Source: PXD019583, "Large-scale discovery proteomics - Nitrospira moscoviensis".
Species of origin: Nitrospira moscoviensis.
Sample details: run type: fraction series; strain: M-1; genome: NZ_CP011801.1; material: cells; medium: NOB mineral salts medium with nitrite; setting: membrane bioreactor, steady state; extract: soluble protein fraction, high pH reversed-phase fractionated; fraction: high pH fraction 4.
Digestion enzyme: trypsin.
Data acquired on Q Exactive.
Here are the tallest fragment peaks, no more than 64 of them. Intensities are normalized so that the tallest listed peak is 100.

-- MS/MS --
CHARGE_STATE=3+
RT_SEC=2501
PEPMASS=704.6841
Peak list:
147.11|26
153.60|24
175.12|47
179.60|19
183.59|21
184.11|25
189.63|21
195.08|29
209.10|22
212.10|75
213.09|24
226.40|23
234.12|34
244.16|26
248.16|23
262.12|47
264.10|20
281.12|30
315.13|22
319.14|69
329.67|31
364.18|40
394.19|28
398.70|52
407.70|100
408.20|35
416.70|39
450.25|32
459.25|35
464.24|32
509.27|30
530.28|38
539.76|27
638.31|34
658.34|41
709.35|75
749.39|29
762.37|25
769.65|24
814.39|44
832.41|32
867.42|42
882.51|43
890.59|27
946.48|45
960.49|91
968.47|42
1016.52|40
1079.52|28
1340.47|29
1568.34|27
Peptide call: HAHLAQSSLAQTSAAGADFTK
Confidence: very high
Molecular formula: C90H142N28O31; Precursor error: -4.3 ppm; Taxon: Nitrospira moscoviensis; Order not fixed by the main ion series: H1-A2, H3-L4, L9-A10, S13-A14, G16-F19
Fragment ions: {"147.11": "y1 +K", "248.16": "y2 +T", "638.31": "y6", "709.35": "y7 +A", "867.42": "y9 +SA", "968.47": "y10 +T", "209.10": "b2 +HA", "459.25": "b4 +HL", "530.28": "b5 +A", "658.34": "b6 +Q", "329.67": "b6++", "832.41": "b8 +SS", "416.70": "b8++", "1016.52": "b10 +LA", "762.37": "y8-H2O", "539.76": "y11-H2O++", "364.18": "b7-H2O++", "814.39": "b8-H2O", "407.70": "b8-H2O++", "408.20": "b8-NH3++", "464.24": "b9-H2O++", "315.13": "int(AGAD)", "450.25": "int(HLAQ)"}